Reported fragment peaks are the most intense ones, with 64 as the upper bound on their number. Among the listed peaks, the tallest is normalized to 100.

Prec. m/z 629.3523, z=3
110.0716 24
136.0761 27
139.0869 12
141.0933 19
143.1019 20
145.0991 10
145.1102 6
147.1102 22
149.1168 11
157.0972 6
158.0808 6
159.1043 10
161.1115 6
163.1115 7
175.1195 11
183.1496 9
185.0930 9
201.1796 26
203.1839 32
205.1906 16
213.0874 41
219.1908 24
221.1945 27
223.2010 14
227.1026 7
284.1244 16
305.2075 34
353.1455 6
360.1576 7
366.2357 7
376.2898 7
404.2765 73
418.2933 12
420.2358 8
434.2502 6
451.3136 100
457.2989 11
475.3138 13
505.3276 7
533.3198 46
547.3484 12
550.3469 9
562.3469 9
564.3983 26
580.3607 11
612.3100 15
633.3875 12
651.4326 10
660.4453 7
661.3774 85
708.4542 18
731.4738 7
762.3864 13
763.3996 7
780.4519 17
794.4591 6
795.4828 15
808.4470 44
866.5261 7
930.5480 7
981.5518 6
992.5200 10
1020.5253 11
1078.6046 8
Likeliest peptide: [+304.2054]-VEQFPDASGSLK[+304.2054], 99%
Modified residues: an iTRAQ 8-plex tag on the N-terminus and an iTRAQ 8-plex tag on K12
Chemical formula: C70[13C]14H136N20[15N]2O26
Theoretical neutral mass: 1885.0407 Da
Error: -3.0 ppm
Matched intensity: 50%
Peak assignments: internal PD-CO at 185.09, internal PD at 213.09, internal PDA at 284.12, a1 at 376.29, b1 at 404.28, y1 at 451.31, a2 at 505.33, b2 at 533.32, y2 at 564.40, a3 at 633.39, y3 at 651.43, b3 at 661.38, y4 at 708.45, a4 at 780.45, y5 at 795.48, b4 at 808.45, y6 at 866.53, y7 at 981.55, b6 at 1020.53, y8 at 1078.60

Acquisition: The sample was obtained from Sus scrofa domesticus. Conditions of this sample: run type: fraction series; strain: Duroc x Landrace x Large White crossbred; material: longissimus dorsi skeletal muscle; multiplexed diets: control (1.31% lysine), lysine deficiency (0.83% lysine), lysine rescue, pooled reference; fraction: 12. Digested with trypsin. For these measurements the instrument was Orbitrap Fusion and fragmentation was done by HCD.